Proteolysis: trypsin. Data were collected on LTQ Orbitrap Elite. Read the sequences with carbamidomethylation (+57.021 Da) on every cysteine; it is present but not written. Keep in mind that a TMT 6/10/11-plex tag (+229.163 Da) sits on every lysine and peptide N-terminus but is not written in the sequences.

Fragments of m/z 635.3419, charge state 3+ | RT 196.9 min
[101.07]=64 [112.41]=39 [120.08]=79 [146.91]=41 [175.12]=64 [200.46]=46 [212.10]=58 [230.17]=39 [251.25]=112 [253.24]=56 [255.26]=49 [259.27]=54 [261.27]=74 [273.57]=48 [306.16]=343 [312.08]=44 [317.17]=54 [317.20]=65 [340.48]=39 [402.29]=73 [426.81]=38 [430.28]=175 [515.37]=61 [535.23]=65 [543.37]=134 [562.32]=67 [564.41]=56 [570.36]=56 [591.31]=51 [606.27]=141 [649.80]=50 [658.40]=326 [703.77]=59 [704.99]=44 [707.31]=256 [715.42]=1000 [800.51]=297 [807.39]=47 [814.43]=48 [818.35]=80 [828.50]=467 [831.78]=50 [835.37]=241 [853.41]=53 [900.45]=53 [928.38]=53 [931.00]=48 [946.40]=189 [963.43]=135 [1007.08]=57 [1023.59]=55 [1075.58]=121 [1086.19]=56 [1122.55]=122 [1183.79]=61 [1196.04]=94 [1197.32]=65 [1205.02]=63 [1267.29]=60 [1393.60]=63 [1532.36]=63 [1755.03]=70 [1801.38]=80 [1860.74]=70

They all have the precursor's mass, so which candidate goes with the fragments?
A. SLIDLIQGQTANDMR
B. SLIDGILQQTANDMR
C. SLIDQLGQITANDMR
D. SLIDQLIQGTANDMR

The answer is B. Matching b and y ions: 10 for A, 13 for B, 9 for C and 9 for D.

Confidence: confident, 99%
Fragment ions:
175.12  y1+
306.16  y2+
535.23  y4+
606.27  y5+
707.31  y6+
835.37  y7+
963.43  y8+
317.20  b1+
430.28  b2+
543.37  b3+
658.40  b4+
715.42  b5+
828.50  b6+
818.35  y7-NH3+
946.40  y8-NH3+
402.29  a2+
515.37  a3+
800.51  a6+
101.07  immonium Q
230.17  tag ion